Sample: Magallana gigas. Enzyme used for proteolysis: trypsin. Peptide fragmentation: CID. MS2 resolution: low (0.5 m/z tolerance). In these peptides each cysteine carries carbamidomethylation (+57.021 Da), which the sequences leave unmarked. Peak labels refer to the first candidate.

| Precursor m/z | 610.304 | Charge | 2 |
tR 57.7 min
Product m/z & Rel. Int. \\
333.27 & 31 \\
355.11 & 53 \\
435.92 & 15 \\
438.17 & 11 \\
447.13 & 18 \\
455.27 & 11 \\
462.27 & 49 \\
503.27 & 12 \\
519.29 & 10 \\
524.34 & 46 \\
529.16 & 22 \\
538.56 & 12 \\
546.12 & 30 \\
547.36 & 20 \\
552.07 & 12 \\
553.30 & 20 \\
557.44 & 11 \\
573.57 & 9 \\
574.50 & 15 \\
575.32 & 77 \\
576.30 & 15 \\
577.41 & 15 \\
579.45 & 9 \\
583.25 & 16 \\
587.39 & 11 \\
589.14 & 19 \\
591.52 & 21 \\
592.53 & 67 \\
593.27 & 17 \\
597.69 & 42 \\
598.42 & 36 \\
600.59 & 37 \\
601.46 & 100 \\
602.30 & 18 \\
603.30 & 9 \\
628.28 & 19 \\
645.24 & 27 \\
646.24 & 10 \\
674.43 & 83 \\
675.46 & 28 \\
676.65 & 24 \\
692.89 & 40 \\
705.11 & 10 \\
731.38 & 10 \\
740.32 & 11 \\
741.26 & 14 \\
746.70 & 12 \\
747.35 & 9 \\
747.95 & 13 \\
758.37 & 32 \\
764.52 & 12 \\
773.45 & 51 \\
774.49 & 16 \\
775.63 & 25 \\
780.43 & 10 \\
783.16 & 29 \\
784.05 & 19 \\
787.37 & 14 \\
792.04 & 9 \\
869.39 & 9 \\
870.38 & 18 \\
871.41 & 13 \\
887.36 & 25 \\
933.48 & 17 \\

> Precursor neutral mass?
1218.593 Da, obtained as 2 × (m/z − 1.00728).

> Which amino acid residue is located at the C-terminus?
Lysine, symbol K.

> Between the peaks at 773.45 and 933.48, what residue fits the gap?
The gap amounts to 160.03; the matching residue is cysteine (C) with carbamidomethylation at residue mass 160.03.

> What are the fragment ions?
m/z 601.46: prec-H2O^2
m/z 674.43: y6
m/z 575.32: y5
m/z 773.45: y7
m/z 462.27: y4
m/z 524.34: y9^2
m/z 758.37: b7
m/z 333.27: y3
m/z 546.12: b5
m/z 675.46: y6 isotope
m/z 645.24: b6
m/z 887.36: b8
m/z 529.16: b5-NH3
m/z 870.38: b8-NH3
m/z 447.13: b4
m/z 933.48: y8
m/z 774.49: y7 isotope
m/z 576.30: y5 isotope
m/z 741.26: b7-NH3
m/z 871.41: b8-NH3 isotope
m/z 740.32: b7-H2O
m/z 646.24: b6 isotope
m/z 869.39: b8-H2O

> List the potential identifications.
GDNCVVLESVK (99%)

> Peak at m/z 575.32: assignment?
The m/z 575.32 peak is y5, meaning the last 5 residues (LESVK), charge 1+.

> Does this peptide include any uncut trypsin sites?
No site was missed.